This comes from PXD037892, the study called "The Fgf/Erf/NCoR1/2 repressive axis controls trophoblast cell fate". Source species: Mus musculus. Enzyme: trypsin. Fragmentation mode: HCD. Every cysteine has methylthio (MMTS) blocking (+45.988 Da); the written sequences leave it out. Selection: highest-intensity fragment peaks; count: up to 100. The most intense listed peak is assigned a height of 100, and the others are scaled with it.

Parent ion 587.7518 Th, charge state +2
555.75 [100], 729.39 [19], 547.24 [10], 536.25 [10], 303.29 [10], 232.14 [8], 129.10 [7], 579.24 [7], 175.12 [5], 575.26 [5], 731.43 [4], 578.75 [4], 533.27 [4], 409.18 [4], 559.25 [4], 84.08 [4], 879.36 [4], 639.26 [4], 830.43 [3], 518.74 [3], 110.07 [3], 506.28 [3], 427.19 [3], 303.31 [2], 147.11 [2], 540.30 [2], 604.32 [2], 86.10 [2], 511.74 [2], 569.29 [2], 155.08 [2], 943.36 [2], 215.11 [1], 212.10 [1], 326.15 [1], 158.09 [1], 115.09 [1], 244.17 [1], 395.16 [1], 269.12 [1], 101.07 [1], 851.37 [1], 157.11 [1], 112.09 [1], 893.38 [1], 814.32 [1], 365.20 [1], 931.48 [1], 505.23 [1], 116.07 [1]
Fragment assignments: {"112.09": "immonium R-NH3", "157.11": "y1-H2O", "158.09": "y1-NH3", "175.12": "y1", "215.11": "y2-NH3", "232.14": "y2", "536.25": "b4", "555.75": "parent-CH4SO^2", "575.26": "y5-CH4SO", "578.75": "parent-H2O^2", "579.24": "parent-NH3^2", "639.26": "y5", "814.32": "b6", "879.36": "b7-CH4SO", "943.36": "b7"}
Suggested sequence: RTYDM(ox)MEGR
Certainty: 60%
Close rivals: RTYDMM(ox)EGR 35%
Protein: Nuclear receptor corepressor 2 (Ncor2, Q9WU42)
Organism: Mus musculus
Observed mass: 1173.489 Da